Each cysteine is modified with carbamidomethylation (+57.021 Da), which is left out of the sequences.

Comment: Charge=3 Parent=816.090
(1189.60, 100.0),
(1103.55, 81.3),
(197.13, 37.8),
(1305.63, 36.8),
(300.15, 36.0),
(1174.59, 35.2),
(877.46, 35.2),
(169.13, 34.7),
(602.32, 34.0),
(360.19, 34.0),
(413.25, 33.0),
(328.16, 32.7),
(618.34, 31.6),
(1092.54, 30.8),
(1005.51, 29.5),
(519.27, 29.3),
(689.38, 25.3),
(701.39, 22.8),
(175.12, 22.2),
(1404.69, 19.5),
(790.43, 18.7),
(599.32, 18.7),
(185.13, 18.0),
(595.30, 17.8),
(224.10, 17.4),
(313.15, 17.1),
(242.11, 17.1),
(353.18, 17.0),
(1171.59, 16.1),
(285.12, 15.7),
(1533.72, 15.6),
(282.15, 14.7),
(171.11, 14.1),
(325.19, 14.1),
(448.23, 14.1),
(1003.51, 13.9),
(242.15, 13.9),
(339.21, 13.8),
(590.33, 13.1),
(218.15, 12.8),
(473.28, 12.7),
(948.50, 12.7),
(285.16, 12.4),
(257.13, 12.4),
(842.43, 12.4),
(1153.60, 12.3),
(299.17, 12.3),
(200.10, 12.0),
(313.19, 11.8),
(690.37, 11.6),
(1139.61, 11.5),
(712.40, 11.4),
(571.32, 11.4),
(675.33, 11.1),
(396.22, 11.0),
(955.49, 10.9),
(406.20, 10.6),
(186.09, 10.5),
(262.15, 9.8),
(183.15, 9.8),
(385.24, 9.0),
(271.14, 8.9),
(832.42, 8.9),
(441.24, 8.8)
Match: AAQGLPVYLEVMAPMVADRTDAK
Probability: 0.99
PTMs: none | Formula: C107H176N28O33S2 | Monoisotopic mass: 2445.2396 Da | Bond coverage: 11 of 22 | Protein match: Phosphoenolpyruvate-protein phosphotransferase (ptsP, A0ABY6I2E0) | Measured neutral mass: 2445.248 Da | Order taken from the database: A1-Q3, P6-L9, P14-A17, R19-D21, A22-K23
Identified fragments: [(1103.55, "y10+"), (1305.63, "y12+"), (1174.59, "y11+"), (602.32, "internal PVYLE"), (360.19, "internal PVY"), (413.25, "a5+"), (328.16, "b4+"), (701.39, "internal PVYLEV"), (1404.69, "y13+"), (353.18, "y6++"), (1533.72, "y14+"), (1003.51, "y18++"), (590.33, "y5+"), (218.15, "y2+"), (473.28, "internal LPVY"), (257.13, "internal AQG"), (299.17, "internal QGL"), (396.22, "internal QGLP"), (406.20, "internal YLE"), (271.14, "b3+"), (441.24, "b5+")]
Looks chimeric with: LADLWLDGATSLPSGASTAVAWSR [z=3] - y1+ 175.12, b2+ 185.13, y2+ 262.15, b3+ 300.15, y3+ 448.23, y4+ 519.27, b5+ 599.32, y5+ 618.34, y6+ 689.38, b6+ 712.40, y7+ 790.43, y8+ 877.46, y9+ 948.50, b9+ 955.49, y10+ 1005.51, y11+ 1092.54, y12+ 1189.60

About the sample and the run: Source organism: Streptomyces peucetius subsp. caesius. The sample was digested using trypsin. Spectra were acquired by HCD fragmentation; the instrument was Q Exactive HF.